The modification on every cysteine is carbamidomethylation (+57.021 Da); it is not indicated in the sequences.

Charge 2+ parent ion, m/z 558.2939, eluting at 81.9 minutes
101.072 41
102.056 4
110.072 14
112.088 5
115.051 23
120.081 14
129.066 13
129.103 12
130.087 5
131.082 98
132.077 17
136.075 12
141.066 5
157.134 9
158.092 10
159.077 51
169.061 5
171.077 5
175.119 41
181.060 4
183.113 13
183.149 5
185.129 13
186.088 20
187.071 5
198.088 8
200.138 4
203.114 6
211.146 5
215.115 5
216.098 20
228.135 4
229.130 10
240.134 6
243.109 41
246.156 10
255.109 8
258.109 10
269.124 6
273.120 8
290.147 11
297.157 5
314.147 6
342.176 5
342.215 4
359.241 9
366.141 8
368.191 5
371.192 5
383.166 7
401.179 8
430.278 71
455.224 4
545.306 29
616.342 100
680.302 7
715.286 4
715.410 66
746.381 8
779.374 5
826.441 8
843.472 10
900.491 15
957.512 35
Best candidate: SAGGQVADALAR (99%)
Theoretical neutral mass: 1114.5731 Da
Explained intensity: 81%
Observed mass: 1114.573 Da
Ions assigned: 616.342 y(6), 131.082 a(2), 430.278 y(4), 715.410 y(7), 159.077 b(2), 243.109 internal GGQ, 101.072 imm(Q), 175.119 y(1), 957.512 y(10), 545.306 y(5), 115.051 internal GG, 186.088 internal GQ, 216.098 b(3), 900.491 y(9), 129.066 internal AG, 185.129 internal AL, 229.130 y(2)-NH3, 843.472 y(8), 246.156 y(2), 158.092 y(1)-NH3, 258.109 internal ADA, 157.134 internal AL-CO, 359.241 y(3), 273.120 b(4), 198.088 b(3)-H2O, 401.179 b(5), 826.441 y(8)-NH3, 255.109 b(4)-H2O, 383.166 b(5)-H2O, 314.147 internal AGGQ, 187.071 internal AD, 112.088 imm(R-NH3), 342.176 internal GGQV, 141.066 b(2)-H2O, 371.192 internal ADAL, 200.138 internal QV-CO, 342.215 y(3)-NH3, 228.135 internal QV

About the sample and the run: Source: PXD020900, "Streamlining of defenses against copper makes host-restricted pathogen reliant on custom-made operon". The sample analysed here came from Bordetella bronchiseptica. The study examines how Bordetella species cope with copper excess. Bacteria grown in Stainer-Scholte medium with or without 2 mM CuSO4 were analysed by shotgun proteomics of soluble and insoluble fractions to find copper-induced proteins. Conditions of this sample: material: cells; medium: Stainer-Scholte medium. The sample was digested using trypsin. MS instrument: Q Exactive.